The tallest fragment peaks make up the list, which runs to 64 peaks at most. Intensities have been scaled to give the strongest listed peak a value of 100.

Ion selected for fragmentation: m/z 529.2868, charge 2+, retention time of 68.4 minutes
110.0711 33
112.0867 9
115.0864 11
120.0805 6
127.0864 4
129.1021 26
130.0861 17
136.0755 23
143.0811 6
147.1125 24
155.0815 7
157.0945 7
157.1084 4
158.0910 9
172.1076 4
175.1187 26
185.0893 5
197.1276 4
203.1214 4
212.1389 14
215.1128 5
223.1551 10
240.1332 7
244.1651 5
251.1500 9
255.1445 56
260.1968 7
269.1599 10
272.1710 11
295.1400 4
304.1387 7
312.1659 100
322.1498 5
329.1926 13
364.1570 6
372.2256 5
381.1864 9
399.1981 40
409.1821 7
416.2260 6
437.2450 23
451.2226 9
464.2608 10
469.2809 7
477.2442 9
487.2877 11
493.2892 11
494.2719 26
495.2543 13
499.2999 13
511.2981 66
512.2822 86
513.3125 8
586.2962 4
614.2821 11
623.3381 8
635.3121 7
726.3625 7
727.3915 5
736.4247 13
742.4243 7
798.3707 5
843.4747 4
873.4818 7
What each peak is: y1 147.1125; y2 260.1968; y5 623.3381; y6 736.4247; y7 873.4818; y7^2 437.2450; b2 185.0893; b3 322.1498; b6 635.3121; b7 798.3707; y1-H2O 129.1021; y1-NH3 130.0861; b3-H2O 304.1387; a2 157.0945; int PHIE 477.2442; imm H 110.0711; imm Y 136.0755
Candidate: SPHIEAYLK
Estimated confidence: high
Theoretical neutral mass: 1056.5604 Da | Explained intensity: 24% | Bonds covered: 6 of 8 | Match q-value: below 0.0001 | From protein: Nucleolar GTP-binding protein 2 (Gnl2, Q99LH1) | Protein positions: 234-242 | Taxon: Mus musculus | Precursor neutral mass: 1056.559 Da

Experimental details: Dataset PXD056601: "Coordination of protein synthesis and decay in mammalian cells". The specimen is from Mus musculus. For digestion, trypsin was used. Tandem mass spectra were obtained on Orbitrap Exploris 480 by means of HCD fragmentation.